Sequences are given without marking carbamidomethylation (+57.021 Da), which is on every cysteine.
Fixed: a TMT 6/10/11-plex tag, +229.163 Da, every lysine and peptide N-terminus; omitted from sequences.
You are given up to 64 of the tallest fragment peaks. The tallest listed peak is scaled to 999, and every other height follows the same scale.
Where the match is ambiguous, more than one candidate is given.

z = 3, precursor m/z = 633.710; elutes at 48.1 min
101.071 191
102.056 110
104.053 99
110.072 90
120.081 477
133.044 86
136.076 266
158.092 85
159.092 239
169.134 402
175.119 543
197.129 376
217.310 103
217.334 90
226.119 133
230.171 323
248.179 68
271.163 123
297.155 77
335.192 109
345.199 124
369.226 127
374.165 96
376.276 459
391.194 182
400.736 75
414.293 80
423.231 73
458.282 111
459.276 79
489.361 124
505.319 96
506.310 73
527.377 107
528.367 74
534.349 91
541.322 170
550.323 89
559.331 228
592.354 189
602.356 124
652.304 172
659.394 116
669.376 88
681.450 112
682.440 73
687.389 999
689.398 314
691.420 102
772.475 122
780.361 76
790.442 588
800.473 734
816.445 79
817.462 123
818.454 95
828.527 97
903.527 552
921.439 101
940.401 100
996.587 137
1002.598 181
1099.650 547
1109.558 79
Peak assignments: imm(Q) at 101.07; y(1)-NH3 at 158.09; int PV-CO at 169.13; y(1) at 175.12; int PV at 197.13; tag ion at 230.17; b(1) at 345.20; b(2) at 458.28; b(3)-H2O at 541.32; y(10)++ at 550.32; b(3) at 559.33; a(4) at 659.39; b(4)-H2O at 669.38; b(4) at 687.39; y(6) at 689.40; a(5) at 772.48; y(7) at 790.44; b(5) at 800.47; y(8) at 903.53; b(7) at 996.59; y(9) at 1002.60; y(10) at 1099.65
Assignment: DLTQLPVITSNTIVR 99%
Modifications: only the fixed ones | Calculated mass: 1898.1040 Da | Bond coverage: 10 of 14 | Protein match: SEC24 homolog B, COPII coat complex component (Sec24b, A0ABK0LR69) | Position in protein: 606-620 | Protein's organism: Rattus norvegicus | Measured neutral mass: 1898.108 Da

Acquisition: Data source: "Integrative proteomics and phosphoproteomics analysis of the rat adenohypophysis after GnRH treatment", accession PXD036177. The specimen is from Rattus norvegicus. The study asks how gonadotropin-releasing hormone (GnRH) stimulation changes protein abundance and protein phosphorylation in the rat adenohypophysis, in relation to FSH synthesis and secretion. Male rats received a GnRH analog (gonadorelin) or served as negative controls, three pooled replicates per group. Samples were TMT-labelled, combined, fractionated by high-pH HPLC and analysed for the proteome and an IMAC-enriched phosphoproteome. Enzymatic digestion was performed using trypsin. MS2 spectra: HCD, acquired on Q Exactive HF.